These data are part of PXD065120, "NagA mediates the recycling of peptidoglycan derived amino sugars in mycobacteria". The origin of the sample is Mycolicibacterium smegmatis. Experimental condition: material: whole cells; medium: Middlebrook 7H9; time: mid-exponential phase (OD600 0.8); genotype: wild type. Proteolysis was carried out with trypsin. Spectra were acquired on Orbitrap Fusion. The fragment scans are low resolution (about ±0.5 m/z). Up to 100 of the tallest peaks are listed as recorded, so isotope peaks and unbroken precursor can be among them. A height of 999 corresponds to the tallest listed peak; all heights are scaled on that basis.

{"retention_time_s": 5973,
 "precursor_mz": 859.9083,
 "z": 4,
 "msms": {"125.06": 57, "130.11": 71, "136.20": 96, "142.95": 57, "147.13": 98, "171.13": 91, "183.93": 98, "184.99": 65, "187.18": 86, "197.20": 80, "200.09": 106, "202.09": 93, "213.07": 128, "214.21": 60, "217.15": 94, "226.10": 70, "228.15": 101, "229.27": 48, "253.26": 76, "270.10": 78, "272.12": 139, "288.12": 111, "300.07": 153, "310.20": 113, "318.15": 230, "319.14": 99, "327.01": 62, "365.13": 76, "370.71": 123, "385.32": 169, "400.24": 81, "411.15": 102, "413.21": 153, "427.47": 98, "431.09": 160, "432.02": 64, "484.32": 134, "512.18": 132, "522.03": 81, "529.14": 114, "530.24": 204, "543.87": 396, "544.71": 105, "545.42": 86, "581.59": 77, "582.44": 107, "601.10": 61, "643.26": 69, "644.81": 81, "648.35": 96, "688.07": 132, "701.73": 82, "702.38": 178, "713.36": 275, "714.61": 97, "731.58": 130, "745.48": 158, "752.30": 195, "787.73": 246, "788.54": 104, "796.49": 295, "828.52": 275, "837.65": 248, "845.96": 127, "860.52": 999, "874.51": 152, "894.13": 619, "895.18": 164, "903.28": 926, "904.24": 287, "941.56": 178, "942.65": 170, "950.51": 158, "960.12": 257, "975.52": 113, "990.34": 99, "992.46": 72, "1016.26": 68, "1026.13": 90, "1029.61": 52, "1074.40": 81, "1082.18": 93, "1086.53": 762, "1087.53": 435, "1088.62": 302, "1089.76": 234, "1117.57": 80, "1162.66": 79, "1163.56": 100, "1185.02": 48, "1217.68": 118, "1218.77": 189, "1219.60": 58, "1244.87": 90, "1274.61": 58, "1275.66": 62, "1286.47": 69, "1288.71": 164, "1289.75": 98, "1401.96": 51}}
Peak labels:
147.13 → y1 +K
310.20 → y2 +Y
411.15 → y3 +T
702.38 → y5 +YQ
874.51 → y7 +GD
1086.53 → y9 +PD
543.87 → y9++
1274.61 → y11 +ST
431.09 → b3 +EWD
530.24 → b4 +V
643.26 → b5 +L
796.49 → b14++
845.96 → b15++ +V
903.28 → b16++ +N
1082.18 → b19++ +LMN
130.11 → y1-NH3
413.21 → b3-H2O
512.18 → b4-H2O
1217.68 → b10-H2O
894.13 → b16-H2O++
288.12 → a2
136.20 → imm Y
432.02 → b3 13C
1087.53 → y9 13C
Leading candidate: EWDVLLHADRDGALVNLMNSTPDGDYQTYK
Match confidence: almost certain, 99%
Runners-up: nothing close
PTMs: none
Calculated monoisotopic mass: 3435.6041 Da
Matched intensity: 36%
Bond coverage: 13 of 29
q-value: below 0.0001
Taxon: Mycolicibacterium smegmatis